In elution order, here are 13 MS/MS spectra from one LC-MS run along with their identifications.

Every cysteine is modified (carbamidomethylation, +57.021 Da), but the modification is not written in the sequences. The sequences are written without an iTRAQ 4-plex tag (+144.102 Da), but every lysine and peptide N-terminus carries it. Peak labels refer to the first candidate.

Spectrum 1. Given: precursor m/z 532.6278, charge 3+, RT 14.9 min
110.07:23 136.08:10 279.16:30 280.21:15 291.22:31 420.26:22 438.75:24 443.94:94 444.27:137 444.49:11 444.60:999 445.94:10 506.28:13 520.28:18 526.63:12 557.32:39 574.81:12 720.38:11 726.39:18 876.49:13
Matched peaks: 291.22 y1; 420.26 y2; 557.32 y3; 279.16 y3^2+; 720.38 y4; 876.49 b5; 438.75 b5^2+; 520.28 b6^2+; 526.63 precursor-H2O^3+; 110.07 H immonium; 136.08 Y immonium
ID: KGICEYHEK (0.99)
Molecular formula: C62[13C]9H114N17[15N]3O19S | Error: +7.1 ppm | Bond coverage: 4 of 8 | Protein: Protein SGT1 homolog (SUGT1, Q9Y2Z0)

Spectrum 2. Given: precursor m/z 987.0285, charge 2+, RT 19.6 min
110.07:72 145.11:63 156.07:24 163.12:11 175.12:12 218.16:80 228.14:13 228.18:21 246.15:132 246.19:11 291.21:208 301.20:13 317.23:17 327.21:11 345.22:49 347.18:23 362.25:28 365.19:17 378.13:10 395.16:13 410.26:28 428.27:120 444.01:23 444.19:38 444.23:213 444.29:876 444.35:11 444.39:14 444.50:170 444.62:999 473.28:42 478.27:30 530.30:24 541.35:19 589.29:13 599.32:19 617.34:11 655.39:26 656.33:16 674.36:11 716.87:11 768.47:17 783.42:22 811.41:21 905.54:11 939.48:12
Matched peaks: 291.21 y1; 428.27 y2; 541.35 y3; 655.39 y4; 768.47 y5; 905.54 y6; 246.15 b1; 345.22 b2; 473.28 b3; 530.30 b4; 617.34 b5; 674.36 b6; 811.41 b7; 939.48 b8; 410.26 y2-H2O; 327.21 b2-H2O; 599.32 b5-H2O; 656.33 b6-H2O; 218.16 a1; 317.23 a2; 783.42 a7; 365.19 internal HIN; 395.16 internal HQE; 478.27 internal HINI; 110.07 H immonium; 145.11 whole tag
ID: TVQGSGHQEHINIHK (0.99)
Molecular formula: C79[13C]6H137N27[15N]2O25 | Error: -2.9 ppm | Bond coverage: 14 of 14 | Protein: Src substrate cortactin (CTTN, Q14247)

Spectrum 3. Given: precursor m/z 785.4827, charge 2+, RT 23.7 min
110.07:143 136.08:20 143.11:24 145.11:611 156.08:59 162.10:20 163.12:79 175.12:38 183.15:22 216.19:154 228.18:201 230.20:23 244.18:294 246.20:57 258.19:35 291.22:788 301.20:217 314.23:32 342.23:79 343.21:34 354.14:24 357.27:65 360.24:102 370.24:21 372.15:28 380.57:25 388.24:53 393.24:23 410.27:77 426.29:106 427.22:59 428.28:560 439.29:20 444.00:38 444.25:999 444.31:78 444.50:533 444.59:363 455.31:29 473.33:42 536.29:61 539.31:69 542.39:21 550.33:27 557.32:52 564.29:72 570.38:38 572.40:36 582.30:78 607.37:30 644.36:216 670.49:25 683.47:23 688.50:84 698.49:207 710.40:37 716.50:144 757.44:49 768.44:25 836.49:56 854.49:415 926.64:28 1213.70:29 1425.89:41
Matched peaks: 291.22 y1; 428.28 y2; 557.32 y3; 644.36 y4; 757.44 y5; 854.49 y6; 607.37 y8^2+; 244.18 b1; 357.27 b2; 716.50 b4; 926.64 b6; 410.27 y2-H2O; 539.31 y3-H2O; 836.49 y6-H2O; 426.29 b3-H2O; 698.49 b4-H2O; 455.31 b6-NH3^2+; 216.19 a1; 688.50 a4; 342.23 internal SK-H2O; 354.14 internal SEH; 360.24 internal SK; 427.22 internal PISE; 473.33 internal ISK; 564.29 internal PISEH; 570.38 internal ISKP; 110.07 H immonium; 145.11 whole tag
ID: VISKPISEHK (0.99)
Molecular formula: C63[13C]9H124N17[15N]3O18 | Error: -6.8 ppm | Bond coverage: 8 of 9 | Protein: NAD-dependent malic enzyme, mitochondrial (ME2, P23368)

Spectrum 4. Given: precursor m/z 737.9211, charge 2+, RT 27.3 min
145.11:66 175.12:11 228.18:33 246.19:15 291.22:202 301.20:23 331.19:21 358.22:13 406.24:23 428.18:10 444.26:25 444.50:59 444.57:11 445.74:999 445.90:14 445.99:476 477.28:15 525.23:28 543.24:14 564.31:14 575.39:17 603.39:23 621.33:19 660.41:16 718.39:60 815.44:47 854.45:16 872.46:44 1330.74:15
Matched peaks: 291.22 y1; 406.24 y2; 477.28 y3; 564.31 y4; 621.33 y5; 718.39 y6; 815.44 y7; 872.46 y8; 331.19 b1; 603.39 b2; 660.41 b3; 854.45 y8-H2O; 575.39 a2; 428.18 internal PGSAD; 525.23 internal PPGSAD; 145.11 whole tag
ID: WKGPPGSADK (0.99)
Molecular formula: C59[13C]9H107N16[15N]3O17 | Error: -2.0 ppm | Bond coverage: 9 of 9 | Protein: Exosome RNA helicase MTR4 (MTREX, P42285)

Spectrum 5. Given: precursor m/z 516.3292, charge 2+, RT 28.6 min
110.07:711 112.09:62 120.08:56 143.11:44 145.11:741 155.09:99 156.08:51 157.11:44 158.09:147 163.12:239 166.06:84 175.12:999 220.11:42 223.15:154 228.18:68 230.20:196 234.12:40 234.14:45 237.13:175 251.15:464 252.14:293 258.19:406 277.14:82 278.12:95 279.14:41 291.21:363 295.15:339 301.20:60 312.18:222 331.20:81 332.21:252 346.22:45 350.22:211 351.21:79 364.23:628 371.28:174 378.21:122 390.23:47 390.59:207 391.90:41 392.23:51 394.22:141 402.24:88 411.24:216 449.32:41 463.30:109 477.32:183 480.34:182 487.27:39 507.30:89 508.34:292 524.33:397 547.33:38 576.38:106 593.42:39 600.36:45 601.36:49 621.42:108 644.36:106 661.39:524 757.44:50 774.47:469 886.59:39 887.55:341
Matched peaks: 175.12 y1; 312.18 y2; 411.24 y3; 524.33 y4; 661.39 y5; 331.20 y5^2+; 774.47 y6; 258.19 b1; 371.28 b2; 508.34 b3; 621.42 b4; 157.11 y1-H2O; 158.09 y1-NH3; 295.15 y2-NH3; 394.22 y3-NH3; 507.30 y4-NH3; 644.36 y5-NH3; 757.44 y6-NH3; 230.20 a1; 480.34 a3; 593.42 a4; 223.15 internal IH-CO; 237.13 internal VH; 251.15 internal IH; 350.22 internal HLV; 364.23 internal IHL; 463.30 internal IHLV; 487.27 internal HLVH; 110.07 H immonium; 112.09 R-NH3 immonium; 145.11 whole tag
ID: IIHLVHR (0.99)
Molecular formula: C45[13C]3H82N15[15N]O9 | Error: -8.1 ppm | Bond coverage: 6 of 6 | Protein: Diphosphomevalonate decarboxylase (MVD, P53602)

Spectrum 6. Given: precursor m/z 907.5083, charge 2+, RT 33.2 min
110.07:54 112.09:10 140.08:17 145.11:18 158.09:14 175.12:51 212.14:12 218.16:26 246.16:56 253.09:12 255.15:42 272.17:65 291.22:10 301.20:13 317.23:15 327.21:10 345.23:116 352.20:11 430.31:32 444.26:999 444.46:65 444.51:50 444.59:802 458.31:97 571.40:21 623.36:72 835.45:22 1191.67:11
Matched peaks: 175.12 y1; 272.17 y2; 623.36 y5; 835.45 y7; 246.16 b1; 345.23 b2; 458.31 b3; 571.40 b4; 1191.67 b9; 158.09 y1-NH3; 255.15 y2-NH3; 327.21 b2-H2O; 218.16 a1; 317.23 a2; 430.31 a3; 352.20 internal ITH; 110.07 H immonium; 112.09 R-NH3 immonium; 145.11 whole tag
ID: TVIIHDRPDITHPR (0.99)
Molecular formula: C77[13C]3H132N25[15N]O22 | Error: -3.3 ppm | Bond coverage: 8 of 13 | Protein: SAFB-like transcription modulator (SLTM, Q9NWH9)

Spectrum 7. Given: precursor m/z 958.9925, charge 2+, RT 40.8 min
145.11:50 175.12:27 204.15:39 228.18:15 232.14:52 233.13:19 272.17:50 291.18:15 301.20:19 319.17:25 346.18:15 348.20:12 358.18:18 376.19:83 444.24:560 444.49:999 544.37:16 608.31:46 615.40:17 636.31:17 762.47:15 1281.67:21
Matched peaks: 175.12 y1; 272.17 y2; 544.37 y3; 615.40 y4; 762.47 y5; 1281.67 y11; 232.14 b1; 319.17 b2; 376.19 b3; 636.31 b5; 358.18 b3-H2O; 204.15 a1; 291.18 a2; 348.20 a3; 608.31 a5; 145.11 whole tag
ID: SSGPYGGGGQYFAKPR (0.99)
Molecular formula: C81[13C]6H129N23[15N]2O24 | Error: -4.2 ppm | Bond coverage: 9 of 15 | Protein: Heterogeneous nuclear ribonucleoprotein A1 (HNRNPA1, P09651)

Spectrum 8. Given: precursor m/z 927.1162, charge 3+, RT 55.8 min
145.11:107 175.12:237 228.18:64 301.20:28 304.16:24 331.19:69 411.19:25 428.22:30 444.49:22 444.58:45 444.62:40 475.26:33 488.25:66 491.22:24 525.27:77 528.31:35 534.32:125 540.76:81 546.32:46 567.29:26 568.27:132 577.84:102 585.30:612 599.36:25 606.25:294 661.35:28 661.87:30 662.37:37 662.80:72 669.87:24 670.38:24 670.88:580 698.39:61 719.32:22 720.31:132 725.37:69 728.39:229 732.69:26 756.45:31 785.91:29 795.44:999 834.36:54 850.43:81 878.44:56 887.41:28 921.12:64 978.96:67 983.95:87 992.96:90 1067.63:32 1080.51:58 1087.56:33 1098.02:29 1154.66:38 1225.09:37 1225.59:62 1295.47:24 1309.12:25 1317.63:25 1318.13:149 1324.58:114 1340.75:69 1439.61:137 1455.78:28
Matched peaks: 175.12 y1; 304.16 y2; 488.25 y4; 585.30 y5; 698.39 y6; 795.44 y7; 1067.63 y8; 534.32 y8^2+; 1154.66 y9; 577.84 y9^2+; 1340.75 y10; 670.88 y10^2+; 1455.78 y11; 728.39 y11^2+; 785.91 y12^2+; 850.43 y13^2+; 1087.56 y16^2+; 725.37 y16^3+; 1225.09 y18^2+; 331.19 b1; 491.22 b2; 606.25 b3; 878.44 b4; 1080.51 b6; 540.76 b6^2+; 1324.58 b8; 662.80 b8^2+; 1439.61 b9; 720.31 b9^2+; 992.96 b12^2+; 1098.02 b14^2+; 567.29 y5-H2O; 568.27 y5-NH3; 661.87 y10-H2O^2+; 662.37 y10-NH3^2+; 983.95 b12-H2O^2+; 921.12 precursor-H2O^3+; 411.19 internal PPSE; 475.26 internal DKS; 528.31 internal WSK-H2O; 546.32 internal WSK; 661.35 internal DWSK; 145.11 whole tag; 1225.59 y18^2+ M+1
ID: WCDKSDEDDWSKPLPPSER (0.99)
Molecular formula: C113[13C]9H183N30[15N]3O39S | Error: -0.6 ppm | Bond coverage: 16 of 18 | Protein: ATP-dependent RNA helicase DDX3X (DDX3X, O00571)

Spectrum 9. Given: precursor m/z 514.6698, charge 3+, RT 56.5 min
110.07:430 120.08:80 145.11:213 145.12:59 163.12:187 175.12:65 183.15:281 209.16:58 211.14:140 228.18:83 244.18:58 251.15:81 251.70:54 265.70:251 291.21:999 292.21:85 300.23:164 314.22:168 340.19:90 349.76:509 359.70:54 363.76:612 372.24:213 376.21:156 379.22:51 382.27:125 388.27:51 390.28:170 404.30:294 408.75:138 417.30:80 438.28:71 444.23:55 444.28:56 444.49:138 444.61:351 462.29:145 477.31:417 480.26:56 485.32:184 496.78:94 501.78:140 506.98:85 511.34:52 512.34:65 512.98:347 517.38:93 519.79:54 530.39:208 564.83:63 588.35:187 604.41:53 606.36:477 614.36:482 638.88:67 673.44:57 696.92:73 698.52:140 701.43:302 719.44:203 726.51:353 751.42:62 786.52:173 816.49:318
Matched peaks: 291.21 y1; 390.28 y2; 477.31 y3; 606.36 y4; 719.44 y5; 816.49 y6; 408.75 y6^2+; 417.30 b1; 209.16 b1^2+; 530.39 b2; 265.70 b2^2+; 314.22 b3^2+; 726.51 b4; 363.76 b4^2+; 588.35 y4-H2O; 701.43 y5-H2O; 698.52 a4; 183.15 internal LP-CO; 211.14 internal LP; 340.19 internal PLE; 145.11 whole tag; 292.21 y1 M+1
ID: KLPVPLESVK (0.99)
Molecular formula: C64[13C]9H128N15[15N]3O17 | Error: -2.7 ppm | Bond coverage: 9 of 9

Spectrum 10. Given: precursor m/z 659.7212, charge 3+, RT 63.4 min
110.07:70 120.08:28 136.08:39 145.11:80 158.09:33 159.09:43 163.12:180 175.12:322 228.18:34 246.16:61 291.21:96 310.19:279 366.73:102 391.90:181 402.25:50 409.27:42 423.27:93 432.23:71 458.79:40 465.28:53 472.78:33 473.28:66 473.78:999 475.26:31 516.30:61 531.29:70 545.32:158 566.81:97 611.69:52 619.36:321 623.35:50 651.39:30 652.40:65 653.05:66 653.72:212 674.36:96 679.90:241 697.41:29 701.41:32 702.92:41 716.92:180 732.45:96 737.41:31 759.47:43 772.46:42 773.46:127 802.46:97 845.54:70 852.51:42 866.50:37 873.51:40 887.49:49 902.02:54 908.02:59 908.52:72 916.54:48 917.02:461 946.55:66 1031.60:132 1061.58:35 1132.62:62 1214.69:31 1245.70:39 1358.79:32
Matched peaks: 175.12 y1; 246.16 y2; 432.23 y3; 545.32 y4; 674.36 y5; 946.55 y6; 473.78 y6^2+; 1061.58 y7; 531.29 y7^2+; 1132.62 y8; 566.81 y8^2+; 1245.70 y9; 623.35 y9^2+; 1358.79 y10; 679.90 y10^2+; 737.41 y11^2+; 873.51 y12^2+; 619.36 b3; 310.19 b3^2+; 732.45 b4; 366.73 b4^2+; 845.54 b5; 423.27 b5^2+; 458.79 b6^2+; 1031.60 b7; 516.30 b7^2+; 652.40 b8^2+; 716.92 b9^2+; 773.46 b10^2+; 866.50 b11^2+; 902.02 b12^2+; 158.09 y1-NH3; 653.72 precursor-H2O^3+; 402.25 internal KE; 701.41 internal KELW; 159.09 W immonium; 145.11 whole tag
ID: SKDLLADKELWAR (0.99)
Molecular formula: C81[13C]9H149N22[15N]3O24 | Error: -0.1 ppm | Bond coverage: 12 of 12 | Protein: Unconventional prefoldin RPB5 interactor 1 (URI1, O94763)

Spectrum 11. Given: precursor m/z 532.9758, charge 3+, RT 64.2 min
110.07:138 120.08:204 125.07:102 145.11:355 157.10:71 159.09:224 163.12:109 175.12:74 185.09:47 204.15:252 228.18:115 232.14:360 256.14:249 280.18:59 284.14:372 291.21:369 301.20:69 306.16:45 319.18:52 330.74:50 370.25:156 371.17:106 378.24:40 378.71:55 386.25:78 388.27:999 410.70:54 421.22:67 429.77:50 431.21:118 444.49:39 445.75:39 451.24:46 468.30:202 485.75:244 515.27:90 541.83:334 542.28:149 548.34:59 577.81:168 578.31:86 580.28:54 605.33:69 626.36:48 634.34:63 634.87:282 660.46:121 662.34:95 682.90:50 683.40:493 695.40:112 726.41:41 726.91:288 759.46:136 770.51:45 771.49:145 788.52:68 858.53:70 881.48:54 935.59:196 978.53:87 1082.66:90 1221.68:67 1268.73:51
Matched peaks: 291.21 y1; 388.27 y2; 660.46 y3; 330.74 y3^2+; 788.52 y4; 935.59 y5; 468.30 y5^2+; 1082.66 y6; 541.83 y6^2+; 1268.73 y7; 634.87 y7^2+; 683.40 y8^2+; 232.14 b1; 515.27 b3; 662.34 b4; 605.33 b7^2+; 370.25 y2-H2O; 770.51 y4-H2O; 771.49 y4-NH3; 386.25 y4-NH3^2+; 626.36 y7-NH3^2+; 204.15 a1; 301.20 a2; 634.34 a4; 256.14 internal PW-CO; 284.14 internal PW; 431.21 internal PWF; 695.40 internal FFQK; 978.53 internal PWFFQK; 120.08 F immonium; 159.09 W immonium; 145.11 whole tag
ID: SPWFFQKPK (0.99)
Molecular formula: C71[13C]9H117N16[15N]3O15 | Error: -8.4 ppm | Bond coverage: 8 of 8 | Protein: Constitutive coactivator of peroxisome proliferator-activated receptor gamma (FAM120B, Q96EK7)

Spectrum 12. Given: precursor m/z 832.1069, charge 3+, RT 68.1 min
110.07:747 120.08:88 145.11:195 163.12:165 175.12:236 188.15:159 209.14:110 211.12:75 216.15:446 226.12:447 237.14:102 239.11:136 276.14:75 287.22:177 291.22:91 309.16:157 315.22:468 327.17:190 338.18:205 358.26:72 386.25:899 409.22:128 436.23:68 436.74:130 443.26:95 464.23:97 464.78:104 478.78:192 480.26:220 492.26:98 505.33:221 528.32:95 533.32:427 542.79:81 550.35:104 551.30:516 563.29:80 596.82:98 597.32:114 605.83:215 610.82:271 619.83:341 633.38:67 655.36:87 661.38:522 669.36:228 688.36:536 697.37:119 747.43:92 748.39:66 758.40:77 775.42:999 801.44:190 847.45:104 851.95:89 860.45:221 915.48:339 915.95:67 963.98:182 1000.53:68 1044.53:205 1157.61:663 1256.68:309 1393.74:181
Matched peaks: 175.12 y1; 338.18 y2; 409.22 y3; 480.26 y4; 551.30 y5; 688.36 y6; 801.44 y7; 915.48 y8; 1044.53 y9; 1157.61 y10; 1256.68 y11; 1393.74 y12; 697.37 y12^2+; 860.45 y15^2+; 216.15 b1; 315.22 b2; 386.25 b3; 533.32 b4; 661.38 b5; 775.42 b6; 1000.53 b8; 619.83 b10^2+; 669.36 b11^2+; 847.45 b14^2+; 851.95 y15-NH3^2+; 758.40 b6-NH3; 610.82 b10-H2O^2+; 188.15 a1; 287.22 a2; 358.26 a3; 505.33 a4; 633.38 a5; 747.43 a6; 209.14 internal HV-CO; 211.12 internal TH-CO; 226.12 internal PQ; 237.14 internal HV; 239.11 internal TH; 276.14 internal FQ; 309.16 internal PQT-H2O; 327.17 internal PQT; 436.23 internal NLHA; 464.23 internal PQTH; 563.29 internal PQTHV; 110.07 H immonium; 120.08 F immonium; 145.11 whole tag
ID: AVAFQNPQTHVIENLHAAAYR (0.99)
Molecular formula: C109[13C]3H172N33[15N]O31 | Error: -0.4 ppm | Bond coverage: 19 of 20 | Protein: Cytochrome b-c1 complex subunit 2, mitochondrial (UQCRC2, P22695)

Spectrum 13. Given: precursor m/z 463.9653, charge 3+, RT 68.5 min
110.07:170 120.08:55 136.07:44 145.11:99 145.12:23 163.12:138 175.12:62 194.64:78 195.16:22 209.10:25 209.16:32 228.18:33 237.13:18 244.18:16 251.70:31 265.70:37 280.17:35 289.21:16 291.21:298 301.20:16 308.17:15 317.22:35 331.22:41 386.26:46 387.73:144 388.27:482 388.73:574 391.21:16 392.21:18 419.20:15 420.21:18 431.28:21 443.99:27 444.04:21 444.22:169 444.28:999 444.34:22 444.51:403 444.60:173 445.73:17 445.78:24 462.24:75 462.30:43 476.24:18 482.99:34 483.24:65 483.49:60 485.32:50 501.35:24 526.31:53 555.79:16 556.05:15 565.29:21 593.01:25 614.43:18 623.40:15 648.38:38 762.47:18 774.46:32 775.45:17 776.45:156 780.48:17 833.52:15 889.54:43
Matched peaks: 291.21 y1; 388.27 y2; 194.64 y2^2+; 501.35 y3; 614.43 y4; 209.16 b1^2+; 265.70 b2^2+; 331.22 b3^2+; 776.45 b4; 388.73 b4^2+; 889.54 b5; 145.11 whole tag
ID: KLMDLLPK (0.99)
Molecular formula: C56[13C]9H116N13[15N]3O14S | Error: -3.6 ppm | Bond coverage: 7 of 7 | Protein: Cleavage and polyadenylation specificity factor subunit 6 (CPSF6, Q16630)

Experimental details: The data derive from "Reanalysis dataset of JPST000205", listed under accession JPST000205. Sample from Homo sapiens. Sample conditions: strain: HCT116; material: cells; health: colorectal cancer; itraq mix: metastatic clone (116, 117) vs non-metastatic parent clone (114, 115). Cleaved with trypsin. Run on LTQ Orbitrap Velos.